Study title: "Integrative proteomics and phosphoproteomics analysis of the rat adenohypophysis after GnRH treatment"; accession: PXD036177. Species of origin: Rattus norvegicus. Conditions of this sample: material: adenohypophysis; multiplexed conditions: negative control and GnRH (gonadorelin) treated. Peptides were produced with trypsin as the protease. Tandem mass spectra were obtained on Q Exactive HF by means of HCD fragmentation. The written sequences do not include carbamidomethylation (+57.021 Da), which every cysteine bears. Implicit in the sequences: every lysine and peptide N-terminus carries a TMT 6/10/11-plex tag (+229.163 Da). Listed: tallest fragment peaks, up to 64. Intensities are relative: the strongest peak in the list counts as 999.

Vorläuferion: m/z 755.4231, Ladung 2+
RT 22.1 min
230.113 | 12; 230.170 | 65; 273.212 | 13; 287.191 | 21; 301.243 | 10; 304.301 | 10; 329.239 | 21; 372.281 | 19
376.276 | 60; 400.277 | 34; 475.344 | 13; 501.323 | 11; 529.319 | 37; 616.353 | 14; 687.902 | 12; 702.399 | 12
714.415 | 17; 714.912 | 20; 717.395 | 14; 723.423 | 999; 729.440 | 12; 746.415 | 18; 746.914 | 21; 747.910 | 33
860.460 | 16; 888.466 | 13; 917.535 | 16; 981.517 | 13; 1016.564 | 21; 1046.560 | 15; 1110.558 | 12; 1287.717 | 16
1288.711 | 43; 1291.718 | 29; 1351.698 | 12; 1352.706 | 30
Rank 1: GIESTGNM[Oxidation]VK - 0.99
PTMs: oxidation on M8
Theoretical neutral mass: 1508.8274 Da
Precursor error: +2.8 ppm
Backbone bonds with an ion: 8 of 9
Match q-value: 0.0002
Measured neutral mass: 1508.832 Da
Interpreted peaks: 230.170 tag ion; 287.191 b1+; 372.281 a2+; 376.276 y1+; 400.277 b2+; 475.344 y2+; 501.323 a3+; 529.319 b3+; 616.353 b4+; 717.395 b5+; 723.423 parent-CH4SO++; 729.440 y5-CH4SO+; 746.415 parent-H2O++; 746.914 parent-NH3++; 888.466 b7+; 981.517 y7+; 1110.558 y8+